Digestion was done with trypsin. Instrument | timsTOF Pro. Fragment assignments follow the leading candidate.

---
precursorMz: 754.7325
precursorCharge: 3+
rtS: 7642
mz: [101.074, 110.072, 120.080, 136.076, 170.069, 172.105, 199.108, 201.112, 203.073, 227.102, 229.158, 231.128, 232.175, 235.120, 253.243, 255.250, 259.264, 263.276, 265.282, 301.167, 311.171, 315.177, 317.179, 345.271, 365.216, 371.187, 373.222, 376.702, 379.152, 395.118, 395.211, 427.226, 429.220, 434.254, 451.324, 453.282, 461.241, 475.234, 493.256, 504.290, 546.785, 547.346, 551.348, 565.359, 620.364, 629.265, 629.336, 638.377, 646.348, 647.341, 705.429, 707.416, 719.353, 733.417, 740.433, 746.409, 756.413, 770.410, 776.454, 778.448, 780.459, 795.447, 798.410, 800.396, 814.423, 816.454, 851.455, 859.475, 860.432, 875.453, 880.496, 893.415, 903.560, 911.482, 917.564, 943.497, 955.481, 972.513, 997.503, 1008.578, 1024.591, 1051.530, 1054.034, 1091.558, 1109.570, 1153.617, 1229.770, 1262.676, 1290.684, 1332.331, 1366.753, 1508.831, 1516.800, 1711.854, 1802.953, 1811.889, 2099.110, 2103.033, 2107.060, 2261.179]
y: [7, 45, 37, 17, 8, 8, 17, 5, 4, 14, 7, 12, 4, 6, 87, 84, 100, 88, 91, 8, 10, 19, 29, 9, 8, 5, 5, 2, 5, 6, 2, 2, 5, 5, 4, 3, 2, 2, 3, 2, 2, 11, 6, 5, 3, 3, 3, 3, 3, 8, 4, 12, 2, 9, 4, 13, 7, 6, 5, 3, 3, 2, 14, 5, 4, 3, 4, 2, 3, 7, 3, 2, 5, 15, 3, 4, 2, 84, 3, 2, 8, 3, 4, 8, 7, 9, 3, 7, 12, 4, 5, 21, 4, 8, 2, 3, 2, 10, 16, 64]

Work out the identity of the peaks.
y5+ (461.241) | y5++ (231.128) | y7+ (647.341) | y8+ (746.409) | y9+ (875.453) | y10+ (972.513) | y11+ (1109.570) | y16+ (1711.854) | b2+ (551.348) | b3+ (638.377) | b4+ (798.410) | b5+ (911.482) | b6+ (1024.591) | b7+ (1153.617) | b8+ (1290.684) | b10+ (1516.800) | y7-H2O+ (629.336) | y7-H2O++ (315.177) | y9-H2O++ (429.220) | y10-NH3+ (955.481) | y11-H2O+ (1091.558) | y11-NH3++ (546.785) | b3-H2O+ (620.364) | a4+ (770.410) | a8+ (1262.676) | imm H (110.072) | imm F (120.080)

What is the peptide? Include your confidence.
- (tmtpro)-FVSC(cam)LLEHPEVSVTGAGR (almost certain, 99%)

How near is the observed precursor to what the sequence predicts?
From the calculated m/z, 754.7339, an error of -1.9 ppm follows.

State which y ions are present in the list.
y5, y7, y8, y9, y10, y11 and y16.